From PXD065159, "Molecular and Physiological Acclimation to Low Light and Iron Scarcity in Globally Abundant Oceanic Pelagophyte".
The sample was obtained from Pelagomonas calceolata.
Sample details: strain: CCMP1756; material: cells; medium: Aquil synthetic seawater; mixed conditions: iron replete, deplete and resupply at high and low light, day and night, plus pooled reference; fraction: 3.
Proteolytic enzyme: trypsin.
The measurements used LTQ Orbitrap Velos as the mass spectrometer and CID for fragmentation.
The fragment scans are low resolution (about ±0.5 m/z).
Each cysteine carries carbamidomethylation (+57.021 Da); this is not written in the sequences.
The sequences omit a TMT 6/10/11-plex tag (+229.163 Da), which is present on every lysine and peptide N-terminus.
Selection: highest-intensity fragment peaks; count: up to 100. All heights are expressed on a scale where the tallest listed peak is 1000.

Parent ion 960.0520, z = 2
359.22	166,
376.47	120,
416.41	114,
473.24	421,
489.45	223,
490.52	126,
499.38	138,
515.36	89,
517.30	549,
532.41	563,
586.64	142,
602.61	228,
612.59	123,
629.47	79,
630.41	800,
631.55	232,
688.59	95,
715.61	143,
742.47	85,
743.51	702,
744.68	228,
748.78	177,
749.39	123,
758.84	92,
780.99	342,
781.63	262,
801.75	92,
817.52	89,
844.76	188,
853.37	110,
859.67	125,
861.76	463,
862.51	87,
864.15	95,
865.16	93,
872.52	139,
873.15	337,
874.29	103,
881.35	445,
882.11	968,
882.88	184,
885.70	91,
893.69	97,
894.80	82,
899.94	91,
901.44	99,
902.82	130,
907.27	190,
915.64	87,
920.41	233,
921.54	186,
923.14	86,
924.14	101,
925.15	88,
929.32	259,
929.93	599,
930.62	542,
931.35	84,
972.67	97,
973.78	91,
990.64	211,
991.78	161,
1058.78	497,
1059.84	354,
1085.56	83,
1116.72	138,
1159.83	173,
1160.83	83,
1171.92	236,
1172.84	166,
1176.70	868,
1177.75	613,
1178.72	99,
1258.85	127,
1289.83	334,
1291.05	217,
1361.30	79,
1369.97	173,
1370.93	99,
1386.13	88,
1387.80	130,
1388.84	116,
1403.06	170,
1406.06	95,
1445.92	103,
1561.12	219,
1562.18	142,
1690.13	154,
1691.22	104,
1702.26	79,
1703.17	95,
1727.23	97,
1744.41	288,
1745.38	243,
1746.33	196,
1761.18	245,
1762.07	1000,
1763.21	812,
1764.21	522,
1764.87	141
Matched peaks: {"y2": 532.41, "y5": 861.76, "y6": 990.64, "y7": 1176.70, "y8": 1289.83, "y11^2+": 780.99, "b1": 359.22, "b2": 416.41, "b3": 517.30, "b4": 630.41, "b5": 743.51, "b9": 1258.85, "b10": 1387.80, "b11^2+": 873.15, "y2-17": 515.36, "y6-18": 972.67, "b3-18": 499.38, "a5": 715.61, "b4 13C": 631.55, "b5 13C": 744.68, "y6 13C": 991.78, "y7 13C": 1177.75, "b10 13C": 1388.84}
Peptide: EGTLIWELSEKR
Confidence in the match: very high
Modifications: only the fixed ones; Elemental formula: C81[13C]8H145N19[15N]2O25; Mass error: -1.8 ppm; Share of listed intensity explained: 33%